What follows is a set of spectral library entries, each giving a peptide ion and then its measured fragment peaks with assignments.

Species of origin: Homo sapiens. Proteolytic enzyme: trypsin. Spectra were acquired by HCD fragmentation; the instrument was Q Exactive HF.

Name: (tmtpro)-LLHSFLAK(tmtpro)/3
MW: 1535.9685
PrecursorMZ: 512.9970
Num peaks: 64
110.072 999 immonium H
120.081 114 immonium F
156.077 57
166.061 14
179.093 35
207.088 26 internal HS-H2O
207.113 83 internal SF-CO
223.156 14 internal LH-CO
225.099 43 internal HS
230.171 61
232.177 13
233.165 30
233.181 33
235.108 55 internal SF
251.151 26 internal LH
296.205 16
305.215 79 tag ion
312.730 21
320.727 55
328.707 39
334.725 334 b3++
342.704 80
343.729 16
348.192 14 internal SFL
355.238 63
363.236 27
364.243 105
369.236 433 b4-H2O++
378.241 365 b4++
388.288 28
390.304 77 a1+
395.258 27
418.299 440 b1+
428.773 113
434.259 50
437.778 65
442.770 100 b5-H2O++
451.321 284 y1+
451.775 45 b5++
456.268 20
456.769 42
494.797 15 y6-H2O++
503.388 50 a2+
521.356 13
522.358 505 y2+
530.381 22
531.384 794 b2+
532.316 20
547.342 88
610.354 25
635.443 233 y3+
640.448 34 a3+
646.392 25
668.443 56 b3+
682.929 15
684.401 32
688.924 14
691.937 15
737.465 18 b4-H2O+
755.475 25 b4+
757.421 26
782.512 93 y4+
793.463 27
869.544 73 y5+
Match probability: 99%

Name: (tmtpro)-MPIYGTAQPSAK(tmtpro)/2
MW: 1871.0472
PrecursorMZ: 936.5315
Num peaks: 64
136.076 19 immonium Y
173.150 28
179.170 23
183.149 58 internal PI-CO
211.144 53 internal PI
230.171 128
232.177 22
233.181 115
304.231 23
305.215 258 tag ion
360.258 26
374.208 31 internal PIY
388.288 35
408.260 313 a1+
419.258 96
431.229 19 internal PIYG
435.253 36
436.255 999 b1+
451.321 286 y1+
514.270 25
521.237 31
522.358 112 y2+
532.275 22 internal PIYGT
533.309 52 b2+
545.309 21
546.305 24
551.325 29
585.304 40
603.315 29 internal PIYGTA
609.391 55 y3+
618.398 86 a3+
620.342 40
646.393 194 b3+
665.455 25
688.433 35 y4-H2O+
705.440 30
706.443 871 y4+
713.363 19
731.374 74
781.460 39 a4+
809.457 97 b4+
816.491 44 y5-H2O+
817.476 96 y5-NH3+
834.506 67 y5+
866.481 43 b5+
905.540 72 y6+
925.571 54
928.021 20 precursor-NH3++
967.526 56 b6+
1006.590 38 y7+
1020.553 22 b7-H2O+
1038.563 83 b7+
1055.591 36
1063.609 97 y8+
1138.632 23 a8+
1166.622 140 b8+
1226.671 78 y9+
1282.693 23
1419.797 21
1436.808 139 y11+
1710.921 44
1711.920 74
1716.948 71
1717.943 88
Match probability: 99%